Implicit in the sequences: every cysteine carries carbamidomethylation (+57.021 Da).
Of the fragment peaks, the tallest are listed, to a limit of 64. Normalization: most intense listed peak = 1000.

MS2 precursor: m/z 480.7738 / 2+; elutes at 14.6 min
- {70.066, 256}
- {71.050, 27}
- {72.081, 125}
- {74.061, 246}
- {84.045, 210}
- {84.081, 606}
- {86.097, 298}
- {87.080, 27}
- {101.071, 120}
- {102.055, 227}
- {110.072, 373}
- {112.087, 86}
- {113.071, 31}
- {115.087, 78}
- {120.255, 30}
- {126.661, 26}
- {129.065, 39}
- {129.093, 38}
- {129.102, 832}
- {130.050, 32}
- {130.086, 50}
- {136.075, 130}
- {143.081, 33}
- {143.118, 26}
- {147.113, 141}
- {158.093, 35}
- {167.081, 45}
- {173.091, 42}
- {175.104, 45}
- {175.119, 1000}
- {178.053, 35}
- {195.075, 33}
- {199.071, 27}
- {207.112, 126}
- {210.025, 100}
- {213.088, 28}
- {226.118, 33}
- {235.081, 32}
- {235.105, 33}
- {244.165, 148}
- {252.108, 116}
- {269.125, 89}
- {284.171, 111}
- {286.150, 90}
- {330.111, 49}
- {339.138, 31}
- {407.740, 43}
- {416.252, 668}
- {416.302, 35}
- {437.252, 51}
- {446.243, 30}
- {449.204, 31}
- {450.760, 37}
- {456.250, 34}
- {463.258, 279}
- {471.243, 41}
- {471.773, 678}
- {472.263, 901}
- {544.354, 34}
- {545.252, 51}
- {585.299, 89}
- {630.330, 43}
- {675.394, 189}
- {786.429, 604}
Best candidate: ERMQIKR - 90%
Modified residues: none
Chemical formula: C39H73N15O11S
Cleavages seen: 5 of 6
Protein: Double-stranded RNA-specific adenosine deaminase (ADAR, P55265)
Protein positions: 361-367
Taxon: Homo sapiens
Precursor neutral mass: 959.533 Da
Residues the ladder does not order: I5-K6
Fragment matches: 175.12: y1; 416.30: y3; 544.35: y4; 675.39: y5; 416.25: y6^2+; 286.15: b2; 545.25: b4; 786.43: b6; 158.09: y1-NH3; 407.74: y6-NH3^2+; 269.13: b2-NH3; 102.06: a1; 471.77: precursor-H2O^2+; 472.26: precursor-NH3^2+; 84.05: imm(E-H2O); 84.08: imm(K-NH3); 86.10: imm(L/I); 101.07: imm(Q); 112.09: imm(R-NH3)

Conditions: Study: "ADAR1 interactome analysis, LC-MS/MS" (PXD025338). Origin (species): Homo sapiens. Experimental condition: strain: HEK-293T; material: cells. Proteins were proteolysed with trypsin. The instrument in this experiment was Q Exactive; ions were fragmented by HCD.